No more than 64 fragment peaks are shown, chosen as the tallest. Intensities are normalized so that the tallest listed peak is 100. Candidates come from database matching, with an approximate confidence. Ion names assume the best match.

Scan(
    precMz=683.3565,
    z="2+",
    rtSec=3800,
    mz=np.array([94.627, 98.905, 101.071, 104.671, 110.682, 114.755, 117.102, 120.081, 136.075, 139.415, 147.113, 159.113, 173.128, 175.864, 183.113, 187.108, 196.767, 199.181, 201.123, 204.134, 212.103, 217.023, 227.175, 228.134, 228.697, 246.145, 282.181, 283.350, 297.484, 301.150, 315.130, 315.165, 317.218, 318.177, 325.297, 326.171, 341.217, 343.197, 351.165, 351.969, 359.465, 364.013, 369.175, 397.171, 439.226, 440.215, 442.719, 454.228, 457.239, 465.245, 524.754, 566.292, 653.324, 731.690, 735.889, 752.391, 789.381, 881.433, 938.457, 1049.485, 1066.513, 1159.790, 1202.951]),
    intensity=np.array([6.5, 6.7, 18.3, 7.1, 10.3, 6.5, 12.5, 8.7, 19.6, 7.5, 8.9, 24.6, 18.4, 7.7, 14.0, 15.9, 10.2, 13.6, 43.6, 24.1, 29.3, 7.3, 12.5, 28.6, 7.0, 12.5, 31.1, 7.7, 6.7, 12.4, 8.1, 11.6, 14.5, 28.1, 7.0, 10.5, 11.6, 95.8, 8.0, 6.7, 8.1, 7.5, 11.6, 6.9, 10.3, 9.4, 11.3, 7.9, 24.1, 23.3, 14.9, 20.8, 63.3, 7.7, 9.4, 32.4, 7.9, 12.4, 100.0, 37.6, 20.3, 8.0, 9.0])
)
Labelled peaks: 147.113 y1, 204.134 y2, 318.177 y3, 465.245 y4, 566.292 y5, 653.324 y6, 752.391 y7, 881.433 y8, 938.457 y9, 1066.513 y10, 201.123 b2, 187.108 y2-NH3, 301.150 y3-NH3, 1049.485 y10-NH3, 524.754 y10-H2O++, 183.113 b2-H2O, 282.181 b3-H2O, 173.128 a2, 228.134 int VQ, 315.130 int QGE, 315.165 int SVQ, 101.071 immonium Q, 120.081 immonium F
Shortlist: {"LSVQGEVSTFNGK": 0.99}
Modified residues: none | Monoisotopic mass: 1364.6936 Da | Precursor mass error: +3.6 ppm | Intensity explained: 54% | Bond coverage: 11 of 12 | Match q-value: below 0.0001 | Protein match: Malectin (mlec, A0A8C4F1E5) | Protein's organism: Dicentrarchus labrax | Observed mass: 1364.698 Da | Residues whose order the peaks leave open: L1-S2

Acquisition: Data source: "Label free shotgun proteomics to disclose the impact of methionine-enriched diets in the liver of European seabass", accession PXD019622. The biological material was derived from Dicentrarchus labrax. Conditions of this sample: material: liver; time: 85 days of feeding. The digest was prepared with trypsin. Instrument for these spectra: Q Exactive.